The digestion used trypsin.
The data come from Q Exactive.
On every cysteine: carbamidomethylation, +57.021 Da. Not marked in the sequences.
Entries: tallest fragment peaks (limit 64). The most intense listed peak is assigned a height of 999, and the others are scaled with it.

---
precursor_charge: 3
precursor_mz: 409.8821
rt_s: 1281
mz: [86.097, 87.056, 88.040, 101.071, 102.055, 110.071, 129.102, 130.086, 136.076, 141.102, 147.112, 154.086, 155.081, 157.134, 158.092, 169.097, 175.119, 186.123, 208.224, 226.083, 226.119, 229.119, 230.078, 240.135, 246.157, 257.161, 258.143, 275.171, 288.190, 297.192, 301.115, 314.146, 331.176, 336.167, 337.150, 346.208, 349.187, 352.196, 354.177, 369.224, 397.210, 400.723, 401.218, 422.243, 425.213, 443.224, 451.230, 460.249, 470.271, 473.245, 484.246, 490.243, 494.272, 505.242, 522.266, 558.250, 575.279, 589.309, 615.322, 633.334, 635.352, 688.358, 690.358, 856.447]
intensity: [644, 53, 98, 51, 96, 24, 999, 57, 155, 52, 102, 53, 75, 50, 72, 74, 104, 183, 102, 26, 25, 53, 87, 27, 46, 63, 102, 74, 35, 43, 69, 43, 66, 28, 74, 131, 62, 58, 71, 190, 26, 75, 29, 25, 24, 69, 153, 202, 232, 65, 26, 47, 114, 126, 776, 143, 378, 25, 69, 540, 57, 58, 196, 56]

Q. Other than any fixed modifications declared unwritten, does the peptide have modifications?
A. No, none.

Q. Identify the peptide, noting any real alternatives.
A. ENKPALDNAQK
Posterior probability: 99%

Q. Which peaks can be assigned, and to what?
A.
mz,ion
147.112,y1
275.171,y2
346.208,y3
460.249,y4
575.279,y5
688.358,y6
856.447,y8
129.102,y1-H2O
130.086,y1-NH3
257.161,y2-H2O
258.143,y2-NH3
443.224,y4-NH3
558.250,y5-NH3
336.167,y6-NH3 2+
226.083,b2-H2O
354.177,b3-H2O
451.230,b4-H2O
226.119,b4-H2O 2+
522.266,b5-H2O
635.352,b6-H2O
102.055,a1
141.102,PA-CO internal
169.097,PA internal
229.119,LD internal
230.078,DN internal
297.192,KPA internal
301.115,DNA internal
314.146,NAQ internal
397.210,PALD internal
86.097,immonium L/I
87.056,immonium N
88.040,immonium D
101.071,immonium Q

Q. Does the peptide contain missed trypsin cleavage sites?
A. It has none.